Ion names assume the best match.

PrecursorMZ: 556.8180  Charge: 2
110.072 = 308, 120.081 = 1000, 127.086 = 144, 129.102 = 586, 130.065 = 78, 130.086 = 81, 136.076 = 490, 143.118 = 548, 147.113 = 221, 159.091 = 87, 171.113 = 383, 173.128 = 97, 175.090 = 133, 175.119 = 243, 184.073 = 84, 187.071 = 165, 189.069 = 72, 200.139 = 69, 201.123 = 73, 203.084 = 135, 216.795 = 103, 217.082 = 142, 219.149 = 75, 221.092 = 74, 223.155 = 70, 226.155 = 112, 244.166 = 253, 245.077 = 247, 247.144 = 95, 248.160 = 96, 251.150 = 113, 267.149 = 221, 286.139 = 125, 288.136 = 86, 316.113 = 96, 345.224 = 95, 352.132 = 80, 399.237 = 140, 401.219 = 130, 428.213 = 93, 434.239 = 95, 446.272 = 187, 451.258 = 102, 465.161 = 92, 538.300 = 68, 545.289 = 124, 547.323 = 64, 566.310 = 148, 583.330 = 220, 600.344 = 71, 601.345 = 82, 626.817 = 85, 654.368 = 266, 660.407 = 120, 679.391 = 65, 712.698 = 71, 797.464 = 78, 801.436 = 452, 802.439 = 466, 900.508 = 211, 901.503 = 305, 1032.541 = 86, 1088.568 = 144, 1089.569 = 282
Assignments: 147.113 is y(1) +K, 248.160 is y(2) +T, 434.239 is y(3) +W, 547.323 is y(4) +I, 660.407 is y(5) +L, 797.464 is y(6) +H, 399.237 is y(6)^2+, 203.084 is b(2) +AM, 566.310 is b(5) +LHL, 679.391 is b(6) +I, 129.102 is y(1)-H2O, 130.086 is y(1)-NH3, 175.090 is a(2), 110.072 is H immonium, 159.091 is W immonium
Assignment: AMLHLIWTK
Est. probability: 0.99
Elemental formula: C53H85N13O11S
Theoretical neutral mass: 1111.6212 Da
Error: +0.2 ppm
Bonds covered: 7 of 8
Protein match: Condensin complex subunit 1 (A0A0F7SH20)
Protein positions: 590-598
Measured neutral mass: 1111.621 Da
Probably mixed in: VADEYGMVFAHTGLR, 3+, precursor 555.94. Ions: 171.113 is b(2), 175.119 is y(1), 286.139 is b(3), 345.224 is y(3), 446.272 is y(4), 583.330 is y(5), 654.368 is y(6), 801.436 is y(7), 900.508 is y(8), 1088.568 is y(10)

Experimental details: In terms of species, the sample is from Phaffia rhodozyma. Proteins were digested with trypsin. MS2 spectra: HCD, acquired on Q Exactive HF-X.